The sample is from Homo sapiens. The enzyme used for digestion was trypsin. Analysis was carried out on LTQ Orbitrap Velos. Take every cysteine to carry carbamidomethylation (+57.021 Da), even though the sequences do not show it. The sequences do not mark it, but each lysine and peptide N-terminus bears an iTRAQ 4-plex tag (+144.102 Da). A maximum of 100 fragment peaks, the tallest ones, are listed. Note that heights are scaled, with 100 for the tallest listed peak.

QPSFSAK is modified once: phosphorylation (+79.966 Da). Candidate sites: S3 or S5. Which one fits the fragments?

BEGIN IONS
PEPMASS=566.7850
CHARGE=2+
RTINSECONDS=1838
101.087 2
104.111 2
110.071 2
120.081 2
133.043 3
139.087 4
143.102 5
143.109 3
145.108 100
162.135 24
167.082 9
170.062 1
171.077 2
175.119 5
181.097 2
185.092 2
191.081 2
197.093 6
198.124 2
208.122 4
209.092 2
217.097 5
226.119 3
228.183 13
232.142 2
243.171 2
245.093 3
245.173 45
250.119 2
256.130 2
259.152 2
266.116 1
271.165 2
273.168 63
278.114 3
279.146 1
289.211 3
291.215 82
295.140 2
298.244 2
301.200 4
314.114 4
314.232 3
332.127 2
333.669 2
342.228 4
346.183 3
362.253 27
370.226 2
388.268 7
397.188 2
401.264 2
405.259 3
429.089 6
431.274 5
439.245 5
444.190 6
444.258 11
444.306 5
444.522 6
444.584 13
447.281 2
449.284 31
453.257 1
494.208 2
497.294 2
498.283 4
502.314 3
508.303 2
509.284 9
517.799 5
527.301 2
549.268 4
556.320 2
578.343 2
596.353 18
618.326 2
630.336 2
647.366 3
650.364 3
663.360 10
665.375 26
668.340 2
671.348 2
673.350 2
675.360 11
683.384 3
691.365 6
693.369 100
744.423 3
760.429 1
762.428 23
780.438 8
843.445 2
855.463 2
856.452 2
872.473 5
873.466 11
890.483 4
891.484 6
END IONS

The peptide is QPS(ph)FSAK, with the modification on S3. The ions y3+ at 449.284 and y4+ at 596.353 fit S3 and not S5.

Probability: 0.99
Peak identities: 120.08 is F immonium | 145.11 is intact tag | 245.17 is a1+ | 273.17 is b1+ | 291.22 is y1+ | 342.23 is a2+ | 362.25 is y2+ | 431.27 is y3-H2O+ | 439.25 is b3-H3PO4+ | 449.28 is y3+ | 517.80 is p-H3PO4++ | 578.34 is y4-H2O+ | 596.35 is y4+ | 665.38 is y5-H3PO4+ | 673.35 is b5-H3PO4+ | 762.43 is y6-H3PO4+